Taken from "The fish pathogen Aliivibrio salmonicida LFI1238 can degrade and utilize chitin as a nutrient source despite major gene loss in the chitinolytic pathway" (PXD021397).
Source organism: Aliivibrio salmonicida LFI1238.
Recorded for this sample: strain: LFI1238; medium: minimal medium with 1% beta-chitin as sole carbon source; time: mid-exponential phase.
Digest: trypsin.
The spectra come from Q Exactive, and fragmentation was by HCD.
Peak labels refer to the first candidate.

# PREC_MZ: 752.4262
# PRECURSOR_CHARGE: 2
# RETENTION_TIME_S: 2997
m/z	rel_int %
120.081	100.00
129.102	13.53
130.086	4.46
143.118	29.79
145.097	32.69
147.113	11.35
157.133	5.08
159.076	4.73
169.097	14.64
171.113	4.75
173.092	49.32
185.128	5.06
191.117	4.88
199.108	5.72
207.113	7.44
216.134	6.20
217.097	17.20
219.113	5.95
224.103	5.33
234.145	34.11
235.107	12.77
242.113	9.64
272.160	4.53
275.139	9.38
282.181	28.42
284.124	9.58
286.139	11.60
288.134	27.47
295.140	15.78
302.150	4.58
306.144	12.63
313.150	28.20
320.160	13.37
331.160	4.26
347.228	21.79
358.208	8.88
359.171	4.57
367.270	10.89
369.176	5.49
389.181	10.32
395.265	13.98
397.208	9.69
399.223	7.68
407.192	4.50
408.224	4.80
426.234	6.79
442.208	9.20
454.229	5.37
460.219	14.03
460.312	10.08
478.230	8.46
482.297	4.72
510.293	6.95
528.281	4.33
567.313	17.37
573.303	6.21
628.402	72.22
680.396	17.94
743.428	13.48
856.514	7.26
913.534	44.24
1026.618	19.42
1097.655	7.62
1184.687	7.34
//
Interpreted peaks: 120.081 is immonium F; 129.102 is y1-H2O; 130.086 is y1-NH3; 143.118 is int(LG-CO); 145.097 is a2; 147.113 is y1; 157.133 is int(AL-CO); 159.076 is int(SA); 169.097 is int(PA); 171.113 is int(LG); 173.092 is b2; 185.128 is int(AL); 191.117 is int(AF-CO); 207.113 is int(FS-CO); 216.134 is y2-H2O; 217.097 is int(FS-H2O); 219.113 is int(AF); 234.145 is y2; 235.107 is int(FS); 272.160 is int(SAL); 282.181 is int(PAL); 284.124 is int(DPA); 286.139 is int(GLD); 288.134 is int(AFS-H2O); 302.150 is b3-H2O; 306.144 is int(AFS); 320.160 is b3; 347.228 is y3; 389.181 is b4-H2O; 395.265 is int(PALI); 397.208 is int(LDPA); 399.223 is int(LGLD); 407.192 is b4; 460.219 is b5-H2O; 460.312 is y4; 478.230 is b5; 482.297 is int(PALIS); 573.303 is b6-H2O; 628.402 is y6; 743.428 is y7; 856.514 is y8; 913.534 is y9; 1026.618 is y10; 1097.655 is y11; 1184.687 is y12
Proposed peptide: TAFSALGLDPALISK
Posterior probability: 0.99
Modified residues: none; Theoretical neutral mass: 1502.8344 Da; Matched intensity: 81%; Bonds covered: 12 of 14; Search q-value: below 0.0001; Neutral mass: 1502.838 Da; Residues whose order the peaks leave open: T1-A2, P10-A11